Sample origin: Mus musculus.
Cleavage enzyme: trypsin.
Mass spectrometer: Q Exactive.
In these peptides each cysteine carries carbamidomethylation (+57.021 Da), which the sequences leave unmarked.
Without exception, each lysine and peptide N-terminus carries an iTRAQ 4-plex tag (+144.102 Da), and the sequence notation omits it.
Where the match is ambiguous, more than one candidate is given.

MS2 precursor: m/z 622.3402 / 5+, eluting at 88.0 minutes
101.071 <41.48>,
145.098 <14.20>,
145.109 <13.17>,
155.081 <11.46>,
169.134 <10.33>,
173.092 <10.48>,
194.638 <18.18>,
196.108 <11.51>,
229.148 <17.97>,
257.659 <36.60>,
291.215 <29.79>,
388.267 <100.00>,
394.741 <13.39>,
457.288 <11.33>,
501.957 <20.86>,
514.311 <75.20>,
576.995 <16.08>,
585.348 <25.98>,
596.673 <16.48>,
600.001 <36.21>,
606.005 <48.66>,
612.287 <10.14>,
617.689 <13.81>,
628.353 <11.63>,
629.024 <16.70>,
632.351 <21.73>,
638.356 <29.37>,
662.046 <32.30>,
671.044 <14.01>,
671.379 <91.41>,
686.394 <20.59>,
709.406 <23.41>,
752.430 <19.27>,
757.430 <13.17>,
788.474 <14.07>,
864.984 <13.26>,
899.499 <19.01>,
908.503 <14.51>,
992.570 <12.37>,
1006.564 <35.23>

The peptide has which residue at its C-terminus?
It is lysine (K).

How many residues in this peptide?
Residue count: 23.

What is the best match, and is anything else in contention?
ELEKPMQSKPQSPVIQATAGS[Phospho]PK, 99%

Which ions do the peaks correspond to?
291.22 = y1, 388.27 = y2, 194.64 = y2^2, 612.29 = y4, 788.47 = b4, 394.74 = b4^2, 752.43 = b9^2, 501.96 = b9^3, 864.98 = b11^2, 577.00 = b11^3, 908.50 = b12^2, 606.01 = b12^3, 638.36 = b13^3, 1006.56 = b14^2, 671.38 = b14^3, 457.29 = y3-H3PO4, 229.15 = y3-H3PO4^2, 514.31 = y4-H3PO4, 257.66 = y4-H3PO4^2, 585.35 = y5-H3PO4, 686.39 = y6-H3PO4, 757.43 = y7-H3PO4, 899.50 = b12-H2O^2, 145.10 = internal AT-CO, 155.08 = internal AT-H2O, 173.09 = internal AT, 101.07 = imm. Q, 145.11 = intact tag

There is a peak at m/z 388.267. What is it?
m/z 388.267 corresponds to y2, i.e. the last 2 residues (PK), charge 1+.

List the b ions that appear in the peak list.
b4, b9, b11, b12, b13 and b14.